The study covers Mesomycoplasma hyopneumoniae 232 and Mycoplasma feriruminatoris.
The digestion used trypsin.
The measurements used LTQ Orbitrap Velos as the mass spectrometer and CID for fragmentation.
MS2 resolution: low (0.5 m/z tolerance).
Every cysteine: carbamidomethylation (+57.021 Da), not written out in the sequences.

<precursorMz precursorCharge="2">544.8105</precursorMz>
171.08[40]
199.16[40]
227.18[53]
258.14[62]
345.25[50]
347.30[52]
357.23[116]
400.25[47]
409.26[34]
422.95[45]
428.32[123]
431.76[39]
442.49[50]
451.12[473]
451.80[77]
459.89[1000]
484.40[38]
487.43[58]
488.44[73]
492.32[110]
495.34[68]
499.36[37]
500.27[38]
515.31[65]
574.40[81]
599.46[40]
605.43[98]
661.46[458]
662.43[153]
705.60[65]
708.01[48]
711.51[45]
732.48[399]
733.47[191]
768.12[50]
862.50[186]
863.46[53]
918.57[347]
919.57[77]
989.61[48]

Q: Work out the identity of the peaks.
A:
m/z 347.30: y3 +TVK
m/z 574.40: y5 +NL
m/z 661.46: y6 +S
m/z 732.48: y7 +A
m/z 918.57: y8 +W
m/z 459.89: y8 2+
m/z 989.61: y9 +A
m/z 495.34: y9 2+
m/z 171.08: b2 +VA
m/z 357.23: b3 +W
m/z 428.32: b4 +A
m/z 515.31: b5 +S
m/z 400.25: a4
m/z 662.43: y6 isotope
m/z 733.47: y7 isotope
m/z 919.57: y8 isotope

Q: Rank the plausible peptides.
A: VAWASNLTVK
Estimated probability: 0.99

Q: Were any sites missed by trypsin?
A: There are none.

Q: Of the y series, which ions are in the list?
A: y3, y5, y6, y7, y8 and y9.

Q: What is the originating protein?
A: Uncharacterized protein (mhp024, Q602C6, Mesomycoplasma hyopneumoniae), residues 116 to 125.